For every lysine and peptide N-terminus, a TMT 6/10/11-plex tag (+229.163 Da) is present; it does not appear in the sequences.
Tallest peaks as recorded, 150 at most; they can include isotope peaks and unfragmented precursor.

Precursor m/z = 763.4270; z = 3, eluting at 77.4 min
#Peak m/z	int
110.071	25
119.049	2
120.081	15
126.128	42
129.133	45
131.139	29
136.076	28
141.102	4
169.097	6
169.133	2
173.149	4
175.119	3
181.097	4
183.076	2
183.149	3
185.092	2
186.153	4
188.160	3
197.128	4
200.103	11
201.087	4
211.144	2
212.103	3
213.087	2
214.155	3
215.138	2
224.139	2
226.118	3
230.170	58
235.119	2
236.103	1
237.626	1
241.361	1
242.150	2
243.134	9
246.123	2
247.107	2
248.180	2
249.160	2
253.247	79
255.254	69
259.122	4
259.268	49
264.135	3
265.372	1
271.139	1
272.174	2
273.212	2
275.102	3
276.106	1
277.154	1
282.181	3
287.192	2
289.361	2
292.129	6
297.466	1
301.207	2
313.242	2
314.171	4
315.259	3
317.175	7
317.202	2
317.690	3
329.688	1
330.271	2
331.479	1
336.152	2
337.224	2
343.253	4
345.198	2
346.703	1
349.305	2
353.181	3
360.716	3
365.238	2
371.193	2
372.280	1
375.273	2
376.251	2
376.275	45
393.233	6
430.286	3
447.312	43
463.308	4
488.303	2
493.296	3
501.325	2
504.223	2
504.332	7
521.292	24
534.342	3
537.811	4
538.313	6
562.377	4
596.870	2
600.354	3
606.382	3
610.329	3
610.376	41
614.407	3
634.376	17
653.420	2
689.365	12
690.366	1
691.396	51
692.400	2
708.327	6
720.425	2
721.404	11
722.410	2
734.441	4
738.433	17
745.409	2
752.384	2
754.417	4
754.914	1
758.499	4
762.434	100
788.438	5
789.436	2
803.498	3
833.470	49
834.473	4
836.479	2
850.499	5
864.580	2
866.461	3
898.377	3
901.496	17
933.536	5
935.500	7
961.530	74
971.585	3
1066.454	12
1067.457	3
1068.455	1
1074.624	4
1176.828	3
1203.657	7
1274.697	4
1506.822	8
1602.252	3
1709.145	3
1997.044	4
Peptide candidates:
- YQIGAAQIEALYQYAK	0.99
PTMs: only the fixed ones
Error: -1.2 ppm
Bond coverage: 13 of 15
Protein: Eukaryotic translation initiation factor 3 subunit E (KIW84_062664, A0A9D4W7U7)
Taxon: Pisum sativum
Order taken from the database: I8-E9
Fragment annotation: 961.530 (b7), 230.170 (whole tag), 691.396 (b4), 833.470 (b6), 129.133 (reporter), 376.275 (y1), 447.312 (y2), 126.128 (reporter), 610.376 (y3), 131.139 (reporter), 136.076 (imm(Y)), 521.292 (b2), 634.376 (b3), 738.433 (y4), 901.496 (y5), 200.103 (int(AQ)), 721.404 (y4-NH3), 243.134 (int(IE)), 1203.657 (b9), 292.129 (int(YQ)), 393.233 (b1), 933.536 (a7), 834.473 (b6 isotope), 201.087 (int(EA)), 1274.697 (b10), 314.171 (int(IEA)), 606.382 (a3), 493.296 (a2), 214.155 (int(QI-CO)), 430.286 (y2-NH3), 264.135 (int(YQ-CO)), 353.181 (int(QIE-H2O)), 365.238 (a1), 720.425 (y4-H2O), 745.409 (b5-NH3), 215.138 (int(IE-CO)), 722.410 (y4-NH3 isotope), 183.076 (int(EA-H2O)), 249.160 (int(LY-CO)), 371.193 (int(QIE)), 242.150 (int(QI)), 692.400 (b4 isotope), 271.139 (int(AAQ)), 277.154 (int(LY))

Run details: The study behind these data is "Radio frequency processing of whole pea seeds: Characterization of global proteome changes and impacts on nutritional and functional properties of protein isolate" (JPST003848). The sample is from Lathyrus oleraceus subsp. oleraceus. Sample details: material: seed protein isolate. The peptides result from digestion with trypsin. Acquired on Q Exactive.